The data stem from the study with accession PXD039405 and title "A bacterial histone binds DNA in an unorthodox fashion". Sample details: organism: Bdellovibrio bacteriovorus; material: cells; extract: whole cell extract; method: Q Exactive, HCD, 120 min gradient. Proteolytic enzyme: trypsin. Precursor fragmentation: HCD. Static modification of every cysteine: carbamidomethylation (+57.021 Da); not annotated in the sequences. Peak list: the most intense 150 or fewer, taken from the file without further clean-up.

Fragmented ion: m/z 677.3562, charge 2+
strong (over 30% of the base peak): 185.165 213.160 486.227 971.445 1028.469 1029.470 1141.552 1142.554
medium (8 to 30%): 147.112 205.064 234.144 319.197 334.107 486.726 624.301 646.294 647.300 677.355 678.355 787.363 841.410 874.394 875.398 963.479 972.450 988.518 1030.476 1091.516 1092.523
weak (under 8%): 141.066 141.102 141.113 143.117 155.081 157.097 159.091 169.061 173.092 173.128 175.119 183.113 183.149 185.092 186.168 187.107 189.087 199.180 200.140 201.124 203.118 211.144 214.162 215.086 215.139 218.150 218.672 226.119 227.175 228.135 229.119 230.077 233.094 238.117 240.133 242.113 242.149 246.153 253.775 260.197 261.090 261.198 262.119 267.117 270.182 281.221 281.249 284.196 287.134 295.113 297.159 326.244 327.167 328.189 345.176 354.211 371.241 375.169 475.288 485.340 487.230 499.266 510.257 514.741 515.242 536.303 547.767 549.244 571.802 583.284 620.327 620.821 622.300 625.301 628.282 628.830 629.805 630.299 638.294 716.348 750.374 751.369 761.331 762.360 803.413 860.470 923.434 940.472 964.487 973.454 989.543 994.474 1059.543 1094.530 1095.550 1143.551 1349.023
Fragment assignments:
147.112  y1
234.144  y2
510.257  y4
624.301  y5
787.363  y6
874.394  y7
971.445  y8
486.227  y8^2
1028.469  y9
514.741  y9^2
1141.552  y10
213.160  b2
326.244  b3
345.176  y3-H2O
185.165  a2
677.355  parent^2
155.081  internal GP
157.097  internal PS-CO
185.092  internal PS
199.180  internal LL-CO
227.175  internal LL
242.113  internal GPS
262.119  internal NF
284.196  internal LLG
186.168  a2 isotope
214.162  b2 isotope
486.726  y8^2 isotope
487.230  y8^2 2nd isotope
515.242  y9^2 isotope
625.301  y5 isotope
875.398  y7 isotope
972.450  y8 isotope
973.454  y8 2nd isotope
1029.470  y9 isotope
1030.476  y9 2nd isotope
1142.554  y10 isotope
1143.551  y10 2nd isotope
Peptide matches: {"VLLGPSYNFESK": "secure, 99%"}
Chemical formula: C63H96N14O19
Monoisotopic mass: 1352.6976 Da
Error: +0.2 ppm
Backbone bonds with an ion: 9 of 11